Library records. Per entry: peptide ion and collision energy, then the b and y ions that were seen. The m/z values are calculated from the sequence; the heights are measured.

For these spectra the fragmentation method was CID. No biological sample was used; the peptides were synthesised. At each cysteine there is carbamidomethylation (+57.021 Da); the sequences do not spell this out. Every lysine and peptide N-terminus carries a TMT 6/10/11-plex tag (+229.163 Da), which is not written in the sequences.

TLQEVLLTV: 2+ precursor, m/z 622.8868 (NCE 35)
219.134 -> 307 <y2>
332.218 -> 154 <y3>
445.302 -> 77 <y4>
800.472 -> 384 <b5>
801.472 -> 154 <y7>
913.556 -> 692 <b6>
914.556 -> 384 <y8>
1026.640 -> 999 <b7>

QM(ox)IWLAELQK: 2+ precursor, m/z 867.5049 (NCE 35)
358.229 -> 370 <b1>
376.276 -> 509 <y1>
504.334 -> 460 <y2>
505.264 -> 370 <b2>
617.418 -> 839 <y3>
618.348 -> 500 <b3>
688.894 -> 10 <y9^2+>
746.461 -> 500 <y4>
804.428 -> 360 <b4>
817.498 -> 879 <y5>
917.512 -> 500 <b5>
930.582 -> 649 <y6>
988.549 -> 240 <b6>
1116.661 -> 999 <y7>
1117.591 -> 779 <b7>
1229.745 -> 320 <y8>
1230.675 -> 350 <b8>
1358.734 -> 260 <b9>
1376.781 -> 340 <y9>

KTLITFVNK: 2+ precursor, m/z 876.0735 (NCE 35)
376.276 -> 488 <y1>
457.826 -> 46 <b4^2+>
490.319 -> 743 <y2>
508.349 -> 81 <b5^2+>
581.884 -> 105 <b6^2+>
582.863 -> 58 <y8^2+>
587.428 -> 767 <b1>
589.387 -> 418 <y3>
631.418 -> 93 <b7^2+>
688.476 -> 453 <b2>
736.456 -> 488 <y4>
801.560 -> 709 <b3>
837.503 -> 999 <y5>
914.644 -> 837 <b4>
950.587 -> 511 <y6>
1015.692 -> 407 <b5>
1063.671 -> 430 <y7>
1162.760 -> 418 <b6>
1164.719 -> 964 <y8>
1261.828 -> 662 <b7>
1375.871 -> 407 <b8>

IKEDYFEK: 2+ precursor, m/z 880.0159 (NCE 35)
343.254 -> 30 <b1>
376.276 -> 280 <y1>
472.794 -> 30 <b4^2+>
505.318 -> 70 <y2>
652.387 -> 70 <y3>
692.382 -> 90 <b7^2+>
700.512 -> 120 <b2>
708.892 -> 180 <y7^2+>
815.450 -> 969 <y4>
829.555 -> 140 <b3>
930.477 -> 140 <y5>
944.582 -> 999 <b4>
1059.520 -> 150 <y6>
1107.645 -> 70 <b5>
1254.714 -> 80 <b6>
1383.756 -> 350 <b7>
1416.777 -> 170 <y7>

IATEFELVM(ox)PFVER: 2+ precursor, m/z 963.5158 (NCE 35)
343.254 -> 333 <b1>
414.291 -> 333 <b2>
515.339 -> 166 <b3>
644.382 -> 500 <b4>
647.351 -> 666 <y5>
791.450 -> 333 <b5>
794.387 -> 166 <y6>
920.493 -> 666 <b6>
1006.539 -> 166 <y8>
1033.577 -> 666 <b7>
1132.645 -> 999 <b8>
1279.681 -> 333 <b9>
1282.650 -> 333 <y10>
1583.777 -> 166 <y13>

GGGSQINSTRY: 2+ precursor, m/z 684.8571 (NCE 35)
287.192 -> 80 <b1>
320.656 -> 210 <y5^2+>
338.182 -> 70 <y2>
344.213 -> 50 <b2>
401.235 -> 120 <b3>
439.230 -> 110 <y3>
441.227 -> 10 <y7^2+>
484.743 -> 30 <y8^2+>
488.267 -> 190 <b4>
526.262 -> 140 <y4>
541.765 -> 20 <y10^2+>
594.320 -> 999 <b10^2+>
616.325 -> 859 <b5>
640.305 -> 220 <y5>
729.409 -> 829 <b6>
753.389 -> 180 <y6>
843.452 -> 709 <b7>
881.448 -> 100 <y7>
930.484 -> 310 <b8>
968.480 -> 80 <y8>
1025.501 -> 100 <y9>
1031.532 -> 210 <b9>
1082.522 -> 200 <y10>

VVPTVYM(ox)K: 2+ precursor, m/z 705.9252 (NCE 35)
329.239 -> 519 <b1>
376.276 -> 80 <y1>
428.307 -> 839 <b2>
492.275 -> 40 <y6^2+>
523.311 -> 40 <y2>
541.810 -> 60 <y7^2+>
626.407 -> 50 <b4>
686.374 -> 120 <y3>
725.476 -> 110 <b5>
785.443 -> 40 <y4>
886.491 -> 40 <y5>
888.539 -> 80 <b6>
983.543 -> 999 <y6>
1035.575 -> 50 <b7>
1082.612 -> 310 <y7>

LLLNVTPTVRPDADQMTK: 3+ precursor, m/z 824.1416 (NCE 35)
343.254 -> 240 <b1>
376.276 -> 110 <y1>
456.338 -> 250 <b2>
477.323 -> 90 <y2>
567.787 -> 30 <y8^2+>
569.422 -> 170 <b3>
608.364 -> 80 <y3>
645.837 -> 30 <y9^2+>
668.929 -> 100 <b10^2+>
683.465 -> 190 <b4>
695.372 -> 30 <y10^2+>
717.456 -> 80 <b11^2+>
736.422 -> 509 <y4>
745.895 -> 40 <y11^2+>
774.969 -> 999 <b12^2+>
782.534 -> 190 <b5>
794.422 -> 170 <y12^2+>
810.488 -> 80 <b13^2+>
844.946 -> 160 <y13^2+>
851.449 -> 50 <y5>
868.001 -> 979 <b14^2+>
883.581 -> 220 <b6>
894.480 -> 70 <y14^2+>
922.487 -> 490 <y6>
932.031 -> 70 <b15^2+>
951.501 -> 400 <y15^2+>
980.634 -> 30 <b7>
997.551 -> 60 <b16^2+>
1008.043 -> 320 <y16^2+>
1037.513 -> 30 <y7>
1048.075 -> 50 <b17^2+>
1064.585 -> 490 <y17^2+>
1081.682 -> 20 <b8>
1134.566 -> 190 <y8>
1180.750 -> 20 <b9>
1490.783 -> 30 <y11>
1548.931 -> 10 <b12>
1587.836 -> 30 <y12>
1688.884 -> 10 <y13>